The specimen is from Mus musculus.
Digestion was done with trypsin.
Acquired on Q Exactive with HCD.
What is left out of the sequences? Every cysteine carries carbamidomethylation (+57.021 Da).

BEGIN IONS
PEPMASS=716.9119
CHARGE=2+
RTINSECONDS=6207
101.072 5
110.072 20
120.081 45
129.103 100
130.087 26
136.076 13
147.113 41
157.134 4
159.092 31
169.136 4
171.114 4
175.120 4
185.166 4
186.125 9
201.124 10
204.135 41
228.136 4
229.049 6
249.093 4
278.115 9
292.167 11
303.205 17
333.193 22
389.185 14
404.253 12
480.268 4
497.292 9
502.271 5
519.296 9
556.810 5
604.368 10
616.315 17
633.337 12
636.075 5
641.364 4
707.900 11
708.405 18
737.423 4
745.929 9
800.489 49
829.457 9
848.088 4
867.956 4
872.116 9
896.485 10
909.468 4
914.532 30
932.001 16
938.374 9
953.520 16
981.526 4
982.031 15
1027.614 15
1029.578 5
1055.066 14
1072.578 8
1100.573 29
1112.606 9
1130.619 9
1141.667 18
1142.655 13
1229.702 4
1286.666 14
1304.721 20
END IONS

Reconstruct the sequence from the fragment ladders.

With a charge of 2+, the precursor at m/z 716.9119 amounts to 1431.809 Da as a neutral molecule.

y ladder (C-terminus first), start = water + proton (19.018):
y1 147.113: +128.095 = K
y2 204.135: +57.022 = G
y3 303.205: +99.070 = V
y4 404.253: +101.048 = T
y6 604.368: +200.115 = a gap that could be L/I + S, or T + V
y8 800.489: +196.121 = a gap that could be P + V
y9 914.532: +114.043 = N
y10 1027.614: +113.082 = L/I
y11 1141.667: +114.053 = N
y12 1304.721: +163.054 = Y
The gap from the last y ion to the whole peptide (MH+) is 128.10, which corresponds to K

In the b series, reading runs from the N-terminus and begins at a proton (1.007):
b2 292.167: +291.160 = a gap that could be K + Y
b4 519.296: +227.129 = a gap that could be A + R, or L/I + N, or Q + V
b5 633.337: +114.041 = N
b7 829.457: +196.120 = a gap that could be P + V
b9 1029.578: +200.121 = a gap that could be L/I + S, or T + V
b10 1130.619: +101.041 = T
b11 1229.702: +99.083 = V
What is left from the last b ion to MH+ less water: 185.10 = a gap that could be G + K

So far the sequence reads KYNLN<gap 196.120><gap 200.121>TVGK, with masses in place of the unread parts. Leu and Ile weigh the same, so both are written L.

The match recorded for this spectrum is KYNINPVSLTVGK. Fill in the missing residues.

- PV: calculated 196.121, observed 196.120
- SL: calculated 200.116, observed 200.121
Its calculated mass is 1431.809 Da, and the precursor gives 1431.809.

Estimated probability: 99%
Peaks accounted for:
y1-H2O: 129.103
y8: 800.489
y1: 147.113
y2: 204.135
y9: 914.532
y1-NH3: 130.087
y12: 1304.721
y11: 1141.667
parent-NH3++: 708.405
b5-NH3: 616.315
y3: 303.205
y10: 1027.614
b3-NH3: 389.185
imm(Y): 136.076
b5: 633.337
y4: 404.253
b2: 292.167
parent-H2O++: 707.900
internal SL: 201.124
y6: 604.368
b10-H2O: 1112.606
b4: 519.296
b10: 1130.619
internal YN: 278.115
b7: 829.457
y2-H2O: 186.125
b10-H2O++: 556.810
b9: 1029.578
b4-NH3: 502.271
b11: 1229.702
internal NI: 228.136